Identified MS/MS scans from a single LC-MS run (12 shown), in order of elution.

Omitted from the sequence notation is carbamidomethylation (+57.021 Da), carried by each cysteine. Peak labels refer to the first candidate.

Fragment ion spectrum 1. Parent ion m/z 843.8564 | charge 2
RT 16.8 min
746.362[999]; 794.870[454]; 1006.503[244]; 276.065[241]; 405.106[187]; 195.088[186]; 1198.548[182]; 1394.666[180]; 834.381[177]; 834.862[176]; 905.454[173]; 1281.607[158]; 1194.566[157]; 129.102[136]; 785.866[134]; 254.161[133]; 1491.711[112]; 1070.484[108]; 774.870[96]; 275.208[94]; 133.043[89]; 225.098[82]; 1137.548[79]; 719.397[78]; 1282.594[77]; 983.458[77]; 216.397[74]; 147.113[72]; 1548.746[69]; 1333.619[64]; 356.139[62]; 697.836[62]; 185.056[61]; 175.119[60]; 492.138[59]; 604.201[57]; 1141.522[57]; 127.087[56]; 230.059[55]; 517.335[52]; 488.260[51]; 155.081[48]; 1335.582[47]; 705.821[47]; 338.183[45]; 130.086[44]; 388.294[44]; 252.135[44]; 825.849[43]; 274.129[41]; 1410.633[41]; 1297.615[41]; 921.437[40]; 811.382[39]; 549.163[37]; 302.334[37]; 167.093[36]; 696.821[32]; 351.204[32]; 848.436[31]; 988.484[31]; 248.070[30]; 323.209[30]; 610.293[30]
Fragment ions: 147.113 = y1, 275.208 = y2, 388.294 = y3, 517.335 = y4, 719.397 = y6, 848.436 = y7, 905.454 = y8, 1006.503 = y9, 1137.548 = y10, 1194.566 = y11, 1281.607 = y12, 1410.633 = y13, 705.821 = y13²⁺, 276.065 = b2, 405.106 = b3, 492.138 = b4, 549.163 = b5, 129.102 = y1-H2O, 130.086 = y1-NH3, 988.484 = y9-H2O, 696.821 = y13-H2O²⁺, 133.043 = a1, 248.070 = a2
Peptide call: CDESGMTGESDEIKK via the M+1 peak
Reliability: high, 99%
Other possibilities: none in contention
Monoisotopic mass: 1684.6920 Da
Taxon: Giardia duodenalis

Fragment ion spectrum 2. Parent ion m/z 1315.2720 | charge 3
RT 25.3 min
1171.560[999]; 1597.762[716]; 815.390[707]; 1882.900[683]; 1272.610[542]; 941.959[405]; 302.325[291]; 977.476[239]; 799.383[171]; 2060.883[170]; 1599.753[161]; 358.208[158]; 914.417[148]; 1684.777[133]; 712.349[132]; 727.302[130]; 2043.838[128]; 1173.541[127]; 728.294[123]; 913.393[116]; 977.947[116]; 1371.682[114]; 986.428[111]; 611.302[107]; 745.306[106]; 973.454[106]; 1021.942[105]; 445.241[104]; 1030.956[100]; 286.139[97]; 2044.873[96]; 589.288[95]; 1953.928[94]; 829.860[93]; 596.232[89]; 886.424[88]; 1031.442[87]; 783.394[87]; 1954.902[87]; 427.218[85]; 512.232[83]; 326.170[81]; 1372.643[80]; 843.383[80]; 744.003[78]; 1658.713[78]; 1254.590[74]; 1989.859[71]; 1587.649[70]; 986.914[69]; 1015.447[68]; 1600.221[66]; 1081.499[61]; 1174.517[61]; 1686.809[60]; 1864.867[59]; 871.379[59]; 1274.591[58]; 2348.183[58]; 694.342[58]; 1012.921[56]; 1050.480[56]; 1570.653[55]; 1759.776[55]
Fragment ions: 358.208 = y3, 445.241 = y4, 589.288 = y6, 815.390 = y8, 886.424 = y9, 973.454 = y10, 1171.560 = y12, 1272.610 = y13, 1371.682 = y14, 1597.762 = y16, 799.383 = y16²⁺, 1684.777 = y17, 1882.900 = y19, 941.959 = y19²⁺, 1953.928 = y20, 977.476 = y20²⁺, 1599.753 = y32²⁺, 745.306 = b8, 1658.713 = b17, 829.860 = b17²⁺, 1759.776 = b18, 1989.859 = b20, 2060.883 = b21, 1030.956 = b21²⁺, 1173.541 = b24²⁺, 1254.590 = y13-H2O, 1864.867 = y19-H2O, 727.302 = b8-H2O, 728.294 = b8-NH3, 1081.499 = b11-NH3, 1570.653 = b16-NH3, 871.379 = b18-H2O²⁺, 986.428 = b20-H2O²⁺, 986.914 = b20-NH3²⁺, 2043.838 = b21-NH3, 1021.942 = b21-H2O²⁺, 286.139 = int PTS, 326.170 = int PEV, 427.218 = int PEVT, 512.232 = int PTSPE, 611.302 = int PTSPEV
Peptide call: QAGGDTTNPKQDDTSAATTEAPTSPEVTPTSAPEGSSPNK via the M+1 peak
Reliability: fairly high, 90%
Other possibilities: none in contention
Monoisotopic mass: 3941.7886 Da

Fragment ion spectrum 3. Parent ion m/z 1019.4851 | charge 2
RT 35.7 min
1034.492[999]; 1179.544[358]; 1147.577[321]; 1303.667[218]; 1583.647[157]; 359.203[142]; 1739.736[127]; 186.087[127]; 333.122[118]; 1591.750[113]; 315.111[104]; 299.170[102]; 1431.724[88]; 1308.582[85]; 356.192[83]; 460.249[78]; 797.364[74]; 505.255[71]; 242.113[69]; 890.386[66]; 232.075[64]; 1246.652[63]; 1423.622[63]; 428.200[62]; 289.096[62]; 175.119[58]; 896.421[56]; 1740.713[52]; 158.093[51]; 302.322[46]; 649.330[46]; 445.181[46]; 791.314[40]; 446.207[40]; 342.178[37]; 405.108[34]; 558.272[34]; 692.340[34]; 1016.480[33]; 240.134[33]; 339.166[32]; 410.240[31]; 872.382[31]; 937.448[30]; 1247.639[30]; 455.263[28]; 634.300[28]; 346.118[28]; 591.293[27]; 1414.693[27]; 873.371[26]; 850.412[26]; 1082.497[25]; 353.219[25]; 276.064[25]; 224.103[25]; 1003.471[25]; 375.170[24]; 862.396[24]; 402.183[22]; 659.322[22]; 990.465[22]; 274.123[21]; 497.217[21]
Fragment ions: 175.119 = y1, 359.203 = y3, 460.249 = y4, 591.293 = y5, 692.340 = y6, 850.412 = y8, 937.448 = y9, 1034.492 = y10, 1147.577 = y11, 1246.652 = y12, 1303.667 = y13, 1431.724 = y14, 1591.750 = y15, 232.075 = b2, 333.122 = b3, 446.207 = b4, 791.314 = b7, 890.386 = b8, 1003.471 = b9, 158.093 = y1-NH3, 342.178 = y3-NH3, 1016.480 = y10-H2O, 1414.693 = y14-NH3, 315.111 = b3-H2O, 428.200 = b4-H2O, 872.382 = b8-H2O, 862.396 = a8, 186.087 = int QG, 274.123 = int LC, 289.096 = int CQ, 346.118 = int CQG, 375.170 = int CTL, 402.183 = int LCQ
Peptide call: ACTLCQGVIPSSATMTPSR via the M+1 peak
Reliability: high, 99%
Other possibilities: none in contention
Monoisotopic mass: 2035.9489 Da

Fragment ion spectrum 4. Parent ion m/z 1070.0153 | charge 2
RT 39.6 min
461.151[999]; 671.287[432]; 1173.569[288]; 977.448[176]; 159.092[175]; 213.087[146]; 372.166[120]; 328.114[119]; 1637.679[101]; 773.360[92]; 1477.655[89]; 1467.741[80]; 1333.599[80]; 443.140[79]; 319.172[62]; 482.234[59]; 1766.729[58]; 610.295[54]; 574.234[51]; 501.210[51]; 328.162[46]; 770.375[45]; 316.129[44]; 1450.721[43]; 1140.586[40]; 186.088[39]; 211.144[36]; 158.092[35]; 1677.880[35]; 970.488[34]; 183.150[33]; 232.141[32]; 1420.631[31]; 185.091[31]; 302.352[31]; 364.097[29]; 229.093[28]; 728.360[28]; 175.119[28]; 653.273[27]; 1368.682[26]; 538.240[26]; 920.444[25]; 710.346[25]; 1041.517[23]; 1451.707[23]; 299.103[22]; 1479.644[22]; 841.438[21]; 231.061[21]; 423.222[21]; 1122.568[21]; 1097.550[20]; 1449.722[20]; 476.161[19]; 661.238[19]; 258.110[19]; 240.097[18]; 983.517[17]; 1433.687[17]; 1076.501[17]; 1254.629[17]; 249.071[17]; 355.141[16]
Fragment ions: 249.071 = y2, 364.097 = y3, 461.151 = y4, 574.234 = y5, 671.287 = y6, 258.110 = b2, 728.360 = b6, 841.438 = b7, 970.488 = b8, 1041.517 = b9, 1140.586 = b10, 1254.629 = b11, 1368.682 = b12, 1467.741 = b13, 1677.880 = b15, 231.061 = y2-H2O, 443.140 = y4-H2O, 653.273 = y6-H2O, 240.097 = b2-H2O, 710.346 = b6-H2O, 1122.568 = b10-H2O, 1449.722 = b13-H2O, 1450.721 = b13-NH3, 183.150 = int PL-CO, 185.091 = int PD-CO, 211.144 = int PL, 213.087 = int PD, 229.093 = int NN, 328.114 = int PDD, 328.162 = int VNN, 423.222 = int PLPD
Peptide call: EQINKDLEAVNNVPLPDDD via the M+1 peak
Reliability: high, 99%
Other possibilities: none in contention
Monoisotopic mass: 2137.0175 Da
Taxon: Giardia duodenalis

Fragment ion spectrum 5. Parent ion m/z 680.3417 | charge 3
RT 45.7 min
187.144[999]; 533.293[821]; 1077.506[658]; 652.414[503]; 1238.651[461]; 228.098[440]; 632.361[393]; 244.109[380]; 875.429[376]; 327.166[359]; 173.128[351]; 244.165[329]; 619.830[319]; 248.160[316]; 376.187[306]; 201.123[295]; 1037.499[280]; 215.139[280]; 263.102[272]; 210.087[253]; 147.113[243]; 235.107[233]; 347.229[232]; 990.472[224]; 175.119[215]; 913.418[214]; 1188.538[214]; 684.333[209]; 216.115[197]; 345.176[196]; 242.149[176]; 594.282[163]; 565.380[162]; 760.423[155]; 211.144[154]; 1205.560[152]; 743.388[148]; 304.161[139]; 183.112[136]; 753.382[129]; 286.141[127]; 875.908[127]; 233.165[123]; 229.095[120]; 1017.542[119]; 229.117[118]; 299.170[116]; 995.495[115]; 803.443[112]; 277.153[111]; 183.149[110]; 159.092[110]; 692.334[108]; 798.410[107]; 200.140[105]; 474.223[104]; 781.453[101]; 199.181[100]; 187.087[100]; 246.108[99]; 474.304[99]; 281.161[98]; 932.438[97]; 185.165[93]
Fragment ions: 147.113 = y1, 248.160 = y2, 347.229 = y3, 533.293 = y5, 632.361 = y6, 760.423 = y7, 990.472 = y9, 1077.506 = y10, 1205.560 = y11, 246.108 = b3, 345.176 = b4, 743.388 = y7-NH3, 1188.538 = y11-NH3, 594.282 = y11-H2O²⁺, 228.098 = b3-H2O, 327.166 = b4-H2O, 286.141 = int VGE, 376.187 = int IDF
Peptide call: GSTVIDFLQSDDQVGEVTK via the M+1 peak
Reliability: high, 99%
Other possibilities: none in contention
Monoisotopic mass: 2036.9902 Da

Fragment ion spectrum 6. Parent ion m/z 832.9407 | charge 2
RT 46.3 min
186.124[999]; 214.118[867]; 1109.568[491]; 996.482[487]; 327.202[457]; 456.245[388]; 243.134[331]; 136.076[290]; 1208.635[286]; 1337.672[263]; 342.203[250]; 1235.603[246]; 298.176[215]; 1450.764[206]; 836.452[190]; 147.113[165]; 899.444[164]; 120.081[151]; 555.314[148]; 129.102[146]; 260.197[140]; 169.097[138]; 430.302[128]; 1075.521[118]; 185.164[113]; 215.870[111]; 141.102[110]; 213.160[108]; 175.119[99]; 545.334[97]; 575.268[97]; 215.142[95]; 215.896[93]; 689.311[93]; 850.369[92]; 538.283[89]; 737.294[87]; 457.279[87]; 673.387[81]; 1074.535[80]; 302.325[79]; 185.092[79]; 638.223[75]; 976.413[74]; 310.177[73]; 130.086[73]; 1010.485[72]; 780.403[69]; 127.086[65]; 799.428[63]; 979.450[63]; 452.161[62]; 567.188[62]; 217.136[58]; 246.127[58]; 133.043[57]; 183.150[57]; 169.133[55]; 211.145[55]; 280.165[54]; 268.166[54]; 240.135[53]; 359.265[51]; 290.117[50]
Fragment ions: 147.113 = y1, 260.197 = y2, 359.265 = y3, 430.302 = y4, 545.334 = y5, 673.387 = y6, 836.452 = y7, 996.482 = y8, 1109.568 = y9, 1208.635 = y10, 1337.672 = y11, 1450.764 = y12, 214.118 = b2, 327.202 = b3, 456.245 = b4, 555.314 = b5, 129.102 = y1-H2O, 130.086 = y1-NH3, 979.450 = y8-NH3, 310.177 = b3-NH3, 538.283 = b5-NH3, 186.124 = a2, 185.164 = int VL-CO, 213.160 = int VL, 243.134 = int LE, 342.203 = int VLE, 452.161 = int CYQ, 567.188 = int CYQD, 133.043 = Imm-C(cam), 136.076 = Imm-Y
Peptide call: NVLEVICYQDAVIK via the M+1 peak
Reliability: high, 99%
Other possibilities: none in contention
Monoisotopic mass: 1662.8651 Da

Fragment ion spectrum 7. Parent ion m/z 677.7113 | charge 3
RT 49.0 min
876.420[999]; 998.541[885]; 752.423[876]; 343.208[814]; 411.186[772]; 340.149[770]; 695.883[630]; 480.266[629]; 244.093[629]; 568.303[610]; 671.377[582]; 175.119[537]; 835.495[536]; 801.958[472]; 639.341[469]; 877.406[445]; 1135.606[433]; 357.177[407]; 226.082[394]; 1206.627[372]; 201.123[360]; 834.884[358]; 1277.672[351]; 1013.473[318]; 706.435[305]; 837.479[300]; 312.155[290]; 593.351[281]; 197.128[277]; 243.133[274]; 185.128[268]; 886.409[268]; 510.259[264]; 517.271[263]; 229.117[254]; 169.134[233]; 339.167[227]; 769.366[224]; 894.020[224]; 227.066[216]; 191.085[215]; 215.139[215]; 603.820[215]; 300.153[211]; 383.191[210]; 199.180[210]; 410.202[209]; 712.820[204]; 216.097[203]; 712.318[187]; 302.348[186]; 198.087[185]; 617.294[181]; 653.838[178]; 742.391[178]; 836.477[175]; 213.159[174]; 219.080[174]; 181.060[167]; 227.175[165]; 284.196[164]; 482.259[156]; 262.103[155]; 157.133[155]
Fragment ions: 175.119 = y1, 343.208 = y3, 480.266 = y4, 593.351 = y5, 706.435 = y6, 998.541 = y8, 1135.606 = y9, 568.303 = y9²⁺, 1206.627 = y10, 603.820 = y10²⁺, 1277.672 = y11, 639.341 = y11²⁺, 695.883 = y12²⁺, 752.423 = y13²⁺, 801.958 = y14²⁺, 837.479 = y15²⁺, 894.020 = y16²⁺, 244.093 = b2, 357.177 = b3, 226.082 = b2-H2O, 227.066 = b2-NH3, 339.167 = b3-H2O, 340.149 = b3-NH3, 410.202 = b4-H2O, 411.186 = b4-NH3, 510.259 = b5-NH3, 653.838 = b12-H2O²⁺, 216.097 = a2, 671.377 = precursor-H2O³⁺, 157.133 = int LA-CO, 185.128 = int LA, 199.180 = int LL-CO, 201.123 = int DL-CO, 213.159 = int VL, 215.139 = int EL-CO, 227.175 = int LL, 229.117 = int DL, 243.133 = int EL, 284.196 = int LAV, 300.153 = int DLA
Peptide call: QDLAVLLAAHYELLHPAR via the M+1 peak
Reliability: high, 99%
Other possibilities: none in contention
Monoisotopic mass: 2029.1109 Da
Taxon: Giardia duodenalis

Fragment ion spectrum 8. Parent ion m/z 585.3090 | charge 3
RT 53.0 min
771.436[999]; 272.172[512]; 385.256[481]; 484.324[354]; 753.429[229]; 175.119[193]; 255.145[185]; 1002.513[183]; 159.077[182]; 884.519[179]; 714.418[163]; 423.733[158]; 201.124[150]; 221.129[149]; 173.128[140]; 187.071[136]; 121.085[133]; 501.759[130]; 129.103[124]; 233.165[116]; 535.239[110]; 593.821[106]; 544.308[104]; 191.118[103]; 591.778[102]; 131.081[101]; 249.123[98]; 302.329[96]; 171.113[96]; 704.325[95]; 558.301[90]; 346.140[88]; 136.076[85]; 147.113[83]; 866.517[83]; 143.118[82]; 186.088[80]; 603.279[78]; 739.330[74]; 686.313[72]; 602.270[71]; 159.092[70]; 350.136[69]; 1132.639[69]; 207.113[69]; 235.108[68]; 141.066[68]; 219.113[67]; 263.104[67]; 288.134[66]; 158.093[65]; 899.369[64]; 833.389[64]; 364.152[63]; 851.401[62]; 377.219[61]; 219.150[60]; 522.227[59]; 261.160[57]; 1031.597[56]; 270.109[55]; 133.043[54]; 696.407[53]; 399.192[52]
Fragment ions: 175.119 = y1, 272.172 = y2, 385.256 = y3, 484.324 = y4, 714.418 = y6, 771.436 = y7, 884.519 = y8, 1031.597 = y9, 1132.639 = y10, 159.077 = b2, 522.227 = b5, 158.093 = y1-NH3, 255.145 = y2-NH3, 696.407 = y6-H2O, 753.429 = y7-H2O, 377.219 = y7-H2O²⁺, 866.517 = y8-H2O, 141.066 = b2-H2O, 288.134 = b3-H2O, 603.279 = b6-H2O, 704.325 = b7-H2O, 851.401 = b8-H2O, 131.081 = a2, 143.118 = int LG-CO, 171.113 = int LG, 173.128 = int TV-CO, 187.071 = int GE, 201.124 = int TV, 207.113 = int SF-CO, 221.129 = int TF-CO, 233.165 = int FL-CO, 235.108 = int SF, 249.123 = int TF, 261.160 = int FL, 263.104 = int FD, 346.140 = int FDT-H2O, 350.136 = int SFD, 364.152 = int FDT
Peptide call: ASFDTVTFLGETVIPR via the M+1 peak
Reliability: high, 99%
Other possibilities: none in contention
Monoisotopic mass: 1751.9094 Da

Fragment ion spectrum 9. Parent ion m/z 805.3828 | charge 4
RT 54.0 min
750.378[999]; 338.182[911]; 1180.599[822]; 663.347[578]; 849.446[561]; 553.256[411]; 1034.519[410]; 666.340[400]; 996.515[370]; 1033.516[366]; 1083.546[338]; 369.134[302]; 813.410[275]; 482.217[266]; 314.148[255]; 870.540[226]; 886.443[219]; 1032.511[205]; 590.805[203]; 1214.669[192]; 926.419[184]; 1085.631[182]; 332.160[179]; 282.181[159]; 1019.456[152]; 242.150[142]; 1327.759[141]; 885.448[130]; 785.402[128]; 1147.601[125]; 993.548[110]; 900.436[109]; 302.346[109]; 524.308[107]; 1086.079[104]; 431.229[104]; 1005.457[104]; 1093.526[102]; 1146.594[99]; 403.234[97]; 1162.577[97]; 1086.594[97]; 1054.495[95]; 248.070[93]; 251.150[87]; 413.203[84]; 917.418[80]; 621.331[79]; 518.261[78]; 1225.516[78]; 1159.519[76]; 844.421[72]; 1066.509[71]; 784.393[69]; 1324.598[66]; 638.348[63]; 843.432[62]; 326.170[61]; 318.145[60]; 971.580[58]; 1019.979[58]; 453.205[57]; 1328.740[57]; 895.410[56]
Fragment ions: 338.182 = y2, 453.205 = y3, 663.347 = y5, 750.378 = y6, 849.446 = y7, 996.515 = y8, 1083.546 = y9, 1180.599 = y10, 590.805 = y10²⁺, 369.134 = b3, 482.217 = b4, 553.256 = b5, 666.340 = b6, 813.410 = b7, 900.436 = b8, 1159.519 = b11, 926.419 = b18²⁺, 1019.456 = b19²⁺, 917.418 = b18-H2O²⁺, 638.348 = a6, 251.150 = int HL, 314.148 = int PSF-H2O, 326.170 = int PLD, 332.160 = int PSF, 413.203 = int SPLD, 431.229 = int PSFV, 518.261 = int PSFVS
Peptide call: ACHLALFSSGDKFDSGTGWPSFVSPLDYR via the M+1 peak
Reliability: high, 99%
Other possibilities: none in contention
Monoisotopic mass: 3216.4975 Da

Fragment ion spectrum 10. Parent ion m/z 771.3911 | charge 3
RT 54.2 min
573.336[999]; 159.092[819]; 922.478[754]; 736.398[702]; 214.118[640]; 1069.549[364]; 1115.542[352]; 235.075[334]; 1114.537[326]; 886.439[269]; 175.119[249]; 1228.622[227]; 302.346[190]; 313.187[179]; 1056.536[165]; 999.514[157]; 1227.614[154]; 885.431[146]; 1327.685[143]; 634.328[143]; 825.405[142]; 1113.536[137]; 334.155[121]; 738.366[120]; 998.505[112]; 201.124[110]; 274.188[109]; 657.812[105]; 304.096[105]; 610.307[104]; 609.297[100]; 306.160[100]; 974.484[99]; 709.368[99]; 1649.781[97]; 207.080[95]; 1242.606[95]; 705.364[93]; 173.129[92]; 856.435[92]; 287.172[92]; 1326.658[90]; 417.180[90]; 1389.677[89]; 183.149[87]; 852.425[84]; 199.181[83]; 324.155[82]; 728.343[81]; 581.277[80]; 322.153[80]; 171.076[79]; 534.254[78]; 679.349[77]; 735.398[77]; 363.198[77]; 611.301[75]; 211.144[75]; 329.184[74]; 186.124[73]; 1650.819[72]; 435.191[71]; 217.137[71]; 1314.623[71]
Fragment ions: 175.119 = y1, 363.198 = y3, 573.336 = y5, 287.172 = y5²⁺, 736.398 = y6, 922.478 = y7, 1069.549 = y8, 1326.658 = y10, 728.343 = y11²⁺, 1649.781 = y13, 825.405 = y13²⁺, 235.075 = b2, 435.191 = b4, 534.254 = b5, 1056.536 = b10, 1242.606 = b11, 1389.677 = b12, 171.076 = b2-CH4SO, 304.096 = b3-H2O, 417.180 = b4-H2O, 207.080 = a2, 173.129 = int SI-CO, 183.149 = int PI-CO, 201.124 = int SI, 211.144 = int PI, 306.160 = int WF-CO, 324.155 = int PPE, 334.155 = int WF, 159.092 = Imm-W
Peptide call: M[Oxidation]SSIVKPPEAWFWYPITSR via the M+1 peak
Reliability: high, 99%
Other possibilities: none in contention
Monoisotopic mass: 2310.1507 Da

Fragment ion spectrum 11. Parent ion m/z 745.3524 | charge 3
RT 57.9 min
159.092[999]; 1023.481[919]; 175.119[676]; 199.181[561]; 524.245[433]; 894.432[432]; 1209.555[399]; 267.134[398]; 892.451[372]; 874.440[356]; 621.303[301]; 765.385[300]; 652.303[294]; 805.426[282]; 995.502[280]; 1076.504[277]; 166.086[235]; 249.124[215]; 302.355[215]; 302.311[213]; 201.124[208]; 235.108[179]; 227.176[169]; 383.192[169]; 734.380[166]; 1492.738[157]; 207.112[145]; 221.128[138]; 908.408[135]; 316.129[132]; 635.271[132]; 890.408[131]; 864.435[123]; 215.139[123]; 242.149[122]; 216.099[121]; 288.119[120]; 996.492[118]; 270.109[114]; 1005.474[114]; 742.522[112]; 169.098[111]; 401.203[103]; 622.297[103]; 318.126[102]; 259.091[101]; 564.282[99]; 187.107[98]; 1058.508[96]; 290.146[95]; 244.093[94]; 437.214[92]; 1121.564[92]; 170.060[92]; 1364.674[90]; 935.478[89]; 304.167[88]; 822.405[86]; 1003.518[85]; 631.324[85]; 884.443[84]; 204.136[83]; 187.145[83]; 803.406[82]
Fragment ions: 175.119 = y1, 290.146 = y2, 437.214 = y3, 524.245 = y4, 652.303 = y5, 765.385 = y6, 383.192 = y6²⁺, 894.432 = y7, 621.303 = b5, 734.380 = b6, 805.426 = b7, 892.451 = b8, 1023.481 = b9, 1209.555 = b10, 635.271 = y5-NH3, 874.440 = b8-H2O, 1005.474 = b9-H2O, 995.502 = a9, 207.112 = int YA-CO, 216.099 = int QS, 235.108 = int YA, 242.149 = int LQ, 259.091 = int EE, 316.129 = int WE, 318.126 = int MW, 401.203 = int EIAS, 159.092 = Imm-W
Peptide call: RYATEIASMWEELQSFDR via the M+2 peak
Reliability: high, 99%
Other possibilities: none in contention
Monoisotopic mass: 2231.0317 Da

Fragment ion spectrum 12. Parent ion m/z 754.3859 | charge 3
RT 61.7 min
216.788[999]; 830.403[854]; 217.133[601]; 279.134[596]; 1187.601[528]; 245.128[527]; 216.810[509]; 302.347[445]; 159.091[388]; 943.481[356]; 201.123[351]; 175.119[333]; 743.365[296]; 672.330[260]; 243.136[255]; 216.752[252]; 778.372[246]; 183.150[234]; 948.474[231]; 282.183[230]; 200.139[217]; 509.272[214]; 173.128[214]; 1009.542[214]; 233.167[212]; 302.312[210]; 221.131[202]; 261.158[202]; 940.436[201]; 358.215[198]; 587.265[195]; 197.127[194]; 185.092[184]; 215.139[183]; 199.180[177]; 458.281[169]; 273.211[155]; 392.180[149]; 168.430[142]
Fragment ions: 509.272 = y4, 672.330 = y5, 743.365 = y6, 1187.601 = y10, 830.403 = b7, 943.481 = b8, 282.183 = b3-H2O, 159.091 = Imm-W
Peptide call: VSIWSEQLEPFLSAYNFTK via the M+2 peak
Reliability: fairly high, 90%
Other possibilities: none in contention
Monoisotopic mass: 2258.1259 Da

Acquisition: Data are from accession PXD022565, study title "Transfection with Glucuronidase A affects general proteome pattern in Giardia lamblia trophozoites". Sample species: Giardia duodenalis assemblage B. Experimental condition: strain: WBC6; material: trophozoites; genotype: wild type (untransfected); medium: modified TYI-S-33. Peptides were produced with trypsin as the protease. Spectra from Q Exactive HF, fragmentation method HCD.